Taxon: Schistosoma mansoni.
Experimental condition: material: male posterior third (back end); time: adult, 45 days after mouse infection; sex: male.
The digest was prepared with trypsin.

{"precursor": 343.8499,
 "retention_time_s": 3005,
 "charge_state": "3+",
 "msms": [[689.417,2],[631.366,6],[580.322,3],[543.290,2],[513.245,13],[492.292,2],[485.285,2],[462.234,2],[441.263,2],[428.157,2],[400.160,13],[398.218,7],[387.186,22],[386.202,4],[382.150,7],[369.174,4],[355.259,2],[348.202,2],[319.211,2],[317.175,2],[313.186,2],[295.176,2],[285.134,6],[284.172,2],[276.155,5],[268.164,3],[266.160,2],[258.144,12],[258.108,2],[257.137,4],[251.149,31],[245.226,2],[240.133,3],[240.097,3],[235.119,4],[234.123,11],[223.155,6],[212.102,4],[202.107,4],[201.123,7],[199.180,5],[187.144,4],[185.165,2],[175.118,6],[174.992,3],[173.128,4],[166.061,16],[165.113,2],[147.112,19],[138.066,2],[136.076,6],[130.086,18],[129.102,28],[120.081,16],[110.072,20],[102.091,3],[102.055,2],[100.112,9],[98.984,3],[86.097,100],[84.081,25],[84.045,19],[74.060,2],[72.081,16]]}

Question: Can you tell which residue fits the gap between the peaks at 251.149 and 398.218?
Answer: The residue mass of phenylalanine (F) is 147.068, which matches the gap of 147.069.

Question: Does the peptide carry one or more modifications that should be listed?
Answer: No, nothing to report.

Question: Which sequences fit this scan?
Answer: IHFDLQEK 99%

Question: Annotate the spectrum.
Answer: y1 147.112 | y1^2 74.060 | y2 276.155 | b2 251.149 | b3 398.218 | b4 513.245 | y1-H2O 129.102 | y1-NH3 130.086 | y2-H2O 258.144 | y3-H2O 386.202 | y3-NH3 387.186 | a2 223.155 | internal-QE-H2O 240.097 | internal-HF-CO 257.137 | internal-QE 258.108 | internal-HF 285.134 | internal-HFD 400.160 | imm. E-H2O 84.045 | imm. K-NH3 84.081 | imm. L/I 86.097 | imm. E 102.055 | imm. H 110.072 | imm. F 120.081

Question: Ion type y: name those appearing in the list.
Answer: y1 and y2.

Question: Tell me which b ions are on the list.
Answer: b2, b3 and b4.

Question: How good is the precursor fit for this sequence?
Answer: The expected m/z is 343.8503, making the error -1.2 ppm.